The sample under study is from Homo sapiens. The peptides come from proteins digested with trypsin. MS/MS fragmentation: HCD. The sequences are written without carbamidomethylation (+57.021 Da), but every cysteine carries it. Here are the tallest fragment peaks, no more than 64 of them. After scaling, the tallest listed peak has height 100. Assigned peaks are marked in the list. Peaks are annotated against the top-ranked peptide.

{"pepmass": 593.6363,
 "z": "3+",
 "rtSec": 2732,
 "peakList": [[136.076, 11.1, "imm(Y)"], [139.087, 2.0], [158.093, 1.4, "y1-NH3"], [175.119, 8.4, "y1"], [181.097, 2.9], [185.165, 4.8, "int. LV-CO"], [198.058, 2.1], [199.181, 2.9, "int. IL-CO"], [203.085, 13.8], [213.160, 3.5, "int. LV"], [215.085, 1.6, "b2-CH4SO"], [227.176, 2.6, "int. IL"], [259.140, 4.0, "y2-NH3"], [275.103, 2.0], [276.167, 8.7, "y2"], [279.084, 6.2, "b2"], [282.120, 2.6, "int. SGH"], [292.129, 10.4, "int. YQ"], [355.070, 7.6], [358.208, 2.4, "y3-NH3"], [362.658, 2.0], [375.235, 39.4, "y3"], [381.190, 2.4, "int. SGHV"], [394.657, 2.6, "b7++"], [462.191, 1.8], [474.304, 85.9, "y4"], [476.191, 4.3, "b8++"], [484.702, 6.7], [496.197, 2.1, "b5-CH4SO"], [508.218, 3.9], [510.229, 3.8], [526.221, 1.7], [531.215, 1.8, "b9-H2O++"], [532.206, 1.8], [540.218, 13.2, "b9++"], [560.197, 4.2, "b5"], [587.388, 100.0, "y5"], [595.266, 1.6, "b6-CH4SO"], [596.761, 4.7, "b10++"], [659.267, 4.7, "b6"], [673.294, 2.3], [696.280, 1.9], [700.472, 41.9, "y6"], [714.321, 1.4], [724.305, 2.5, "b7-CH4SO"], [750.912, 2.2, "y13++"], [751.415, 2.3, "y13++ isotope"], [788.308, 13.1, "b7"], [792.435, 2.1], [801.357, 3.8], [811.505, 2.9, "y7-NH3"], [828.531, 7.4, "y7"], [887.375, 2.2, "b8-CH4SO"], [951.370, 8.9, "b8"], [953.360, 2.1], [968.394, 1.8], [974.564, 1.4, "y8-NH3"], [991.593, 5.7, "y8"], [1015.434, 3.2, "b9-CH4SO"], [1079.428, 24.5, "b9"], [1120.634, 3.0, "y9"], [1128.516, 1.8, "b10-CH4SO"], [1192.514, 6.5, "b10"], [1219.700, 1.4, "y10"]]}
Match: M[+15.9949]MSGHVEYQILVVTR (0.60) / MM[+15.9949]SGHVEYQILVVTR (0.40)
Organism: Homo sapiens